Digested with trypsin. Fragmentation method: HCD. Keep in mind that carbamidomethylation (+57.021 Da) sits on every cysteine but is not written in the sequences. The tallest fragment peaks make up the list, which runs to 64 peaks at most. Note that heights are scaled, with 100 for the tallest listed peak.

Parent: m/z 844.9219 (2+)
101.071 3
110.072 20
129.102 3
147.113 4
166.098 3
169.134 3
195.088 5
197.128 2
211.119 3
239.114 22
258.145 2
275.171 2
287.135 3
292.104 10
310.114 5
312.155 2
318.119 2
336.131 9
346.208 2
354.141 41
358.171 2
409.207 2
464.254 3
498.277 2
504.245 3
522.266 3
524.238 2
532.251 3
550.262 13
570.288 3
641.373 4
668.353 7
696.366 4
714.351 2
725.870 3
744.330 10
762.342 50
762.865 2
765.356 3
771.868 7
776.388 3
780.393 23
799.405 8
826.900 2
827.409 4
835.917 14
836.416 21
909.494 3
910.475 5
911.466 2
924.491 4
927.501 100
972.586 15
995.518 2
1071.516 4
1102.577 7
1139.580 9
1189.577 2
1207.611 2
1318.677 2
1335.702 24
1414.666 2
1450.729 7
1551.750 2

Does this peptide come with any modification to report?
No reportable modification.

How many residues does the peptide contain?
A total of 15 residues.

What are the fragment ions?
{"y1": 147.11, "y4": 504.25, "y8": 927.50, "y8²⁺": 464.25, "y10": 1139.58, "y10²⁺": 570.29, "y12": 1335.70, "y12²⁺": 668.35, "y13": 1450.73, "y13²⁺": 725.87, "y14²⁺": 776.39, "b2": 239.11, "b3": 354.14, "b5": 550.26, "b7": 762.34, "b13²⁺": 714.35, "b14²⁺": 771.87, "y1-H2O": 129.10, "y8-H2O": 909.49, "y8-NH3": 910.48, "y12-NH3": 1318.68, "b3-H2O": 336.13, "b5-H2O": 532.25, "b7-H2O": 744.33, "b14-H2O²⁺": 762.87, "a2": 211.12, "a5": 522.27, "precursor-H2O²⁺": 835.92, "internal PV-CO": 169.13, "internal PV": 197.13, "internal DPV": 312.16, "internal DPVP": 409.21, "imm Q": 101.07, "imm H": 110.07, "precursor-H2O²⁺ isotope": 836.42}

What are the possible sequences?
HTDPVPDPRAVNQDK
Confidence in the match: high, 99%
Alternative assignments: none

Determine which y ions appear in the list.
y1, y4, y8, y10, y12, y13 and y14.

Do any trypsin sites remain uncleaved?
The enzyme failed to cut after R9, giving a count of 1.

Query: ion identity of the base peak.
The identity of the m/z 927.501 peak is y8: the last 8 residues (PRAVNQDK), charge 1+.

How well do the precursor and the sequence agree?
m/z calculated: 844.9212. Resulting error: +0.9 ppm.